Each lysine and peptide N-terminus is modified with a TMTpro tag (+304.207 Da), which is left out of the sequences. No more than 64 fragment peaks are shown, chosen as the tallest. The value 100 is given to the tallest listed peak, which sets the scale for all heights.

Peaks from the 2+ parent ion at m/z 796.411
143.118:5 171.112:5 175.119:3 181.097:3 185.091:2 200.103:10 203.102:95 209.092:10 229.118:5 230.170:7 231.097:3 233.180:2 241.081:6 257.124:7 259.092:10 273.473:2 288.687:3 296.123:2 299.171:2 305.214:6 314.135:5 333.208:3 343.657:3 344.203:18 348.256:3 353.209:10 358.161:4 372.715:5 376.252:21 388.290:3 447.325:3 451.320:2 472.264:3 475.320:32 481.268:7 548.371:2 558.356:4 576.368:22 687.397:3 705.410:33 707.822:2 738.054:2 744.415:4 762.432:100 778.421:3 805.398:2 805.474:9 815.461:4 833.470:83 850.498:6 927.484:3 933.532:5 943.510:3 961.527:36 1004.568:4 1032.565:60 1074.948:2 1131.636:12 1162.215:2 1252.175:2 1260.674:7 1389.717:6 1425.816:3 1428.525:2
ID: AVTEGAQAVEEPS
Estimated confidence: 0.99
Modifications: only the fixed ones; Monoisotopic mass: 1590.8062 Da; Intensity explained: 84%; Bonds covered: 11 of 12; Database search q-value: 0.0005; Taxon: Mus musculus
Peak labels: 203.102 is y2 | 376.252 is b1 | 475.320 is b2 | 576.368 is b3 | 705.410 is b4 | 762.432 is b5 | 833.470 is b6 | 961.527 is b7 | 1032.565 is b8 | 1131.636 is b9 | 1260.674 is b10 | 1389.717 is b11 | 185.091 is y2-H2O | 314.135 is y3-H2O | 558.356 is b3-H2O | 687.397 is b4-H2O | 744.415 is b5-H2O | 815.461 is b6-H2O | 943.510 is b7-H2O | 348.256 is a1 | 447.325 is a2 | 548.371 is a3 | 805.474 is a6 | 933.532 is a7 | 1004.568 is a8 | 143.118 is internal AV-CO | 171.112 is internal AV | 200.103 is internal AQ | 229.118 is internal VE | 231.097 is internal TE | 241.081 is internal EE-H2O | 257.124 is internal GAQ | 259.092 is internal EE | 299.171 is internal QAV | 358.161 is internal VEE | 305.214 is intact tag

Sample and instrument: The sample under study is from Mus musculus. Sample conditions: strain: C57BL/6J; genotype: wild type; mixed in run: ages 6, 15, 24 and 30 months. Peptides were produced with trypsin as the protease. For these measurements the instrument was Orbitrap Fusion Lumos.